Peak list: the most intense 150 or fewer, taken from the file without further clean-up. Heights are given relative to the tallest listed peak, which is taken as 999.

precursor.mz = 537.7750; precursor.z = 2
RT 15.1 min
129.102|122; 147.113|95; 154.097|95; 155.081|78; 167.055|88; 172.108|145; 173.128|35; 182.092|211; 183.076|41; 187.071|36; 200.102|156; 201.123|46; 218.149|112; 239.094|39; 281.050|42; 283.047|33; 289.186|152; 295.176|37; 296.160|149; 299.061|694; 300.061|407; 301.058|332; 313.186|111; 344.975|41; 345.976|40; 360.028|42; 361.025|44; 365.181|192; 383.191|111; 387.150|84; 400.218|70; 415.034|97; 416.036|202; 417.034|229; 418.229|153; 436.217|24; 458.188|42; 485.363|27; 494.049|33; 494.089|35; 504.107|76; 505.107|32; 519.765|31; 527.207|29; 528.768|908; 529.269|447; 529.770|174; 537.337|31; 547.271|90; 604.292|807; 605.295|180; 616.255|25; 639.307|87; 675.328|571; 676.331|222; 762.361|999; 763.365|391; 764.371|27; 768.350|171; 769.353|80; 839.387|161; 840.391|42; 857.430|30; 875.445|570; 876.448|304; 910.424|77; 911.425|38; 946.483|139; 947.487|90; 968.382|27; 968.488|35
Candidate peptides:
* QALSAGEEAAK [very high]
Modifications: none | Calculated mass: 1073.5353 Da | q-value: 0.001 | Protein match: Eukaryotic translation initiation factor 2 alpha subunit (SS50377_11376, V6LW02) | Position in protein: 230-240 | Protein's organism: Spironucleus salmonicida | Residues the ladder does not order: none
Explained peaks: 762.36 = y8; 528.77 = p-H2O++; 604.29 = y6; 675.33 = y7; 875.45 = y9; 529.27 = p-H2O++ 13C; 763.37 = y8 13C; 876.45 = y9 13C; 676.33 = y7 13C; 182.09 = b2-H2O; 605.30 = y6 13C; 529.77 = p-H2O++ 13C2; 768.35 = b8-H2O; 839.39 = b9-H2O; 200.10 = b2; 418.23 = y4; 289.19 = y3; 296.16 = b3-NH3; 172.11 = a2; 946.48 = y10; 129.10 = y1-H2O; 218.15 = y2; 313.19 = b3; 383.19 = b4-NH3; 147.11 = y1; 947.49 = y10 13C; 547.27 = y5; 639.31 = b7-H2O; 387.15 = int AGEE; 769.35 = b8-H2O 13C; 910.42 = b10-H2O; 400.22 = b4; 201.12 = y2-NH3; 840.39 = b9-H2O 13C; 183.08 = b2-NH3; 911.43 = b10-H2O 13C; 295.18 = b3-H2O; 187.07 = int GE; 857.43 = y9-H2O; 764.37 = y8 13C2

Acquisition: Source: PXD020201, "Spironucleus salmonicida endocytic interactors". The origin of the sample is Spironucleus salmonicida. Recorded for this sample: extract: native anti-HA co-immunoprecipitation eluate. The sample was digested using trypsin. Mass spectrometer used: Orbitrap Fusion Lumos.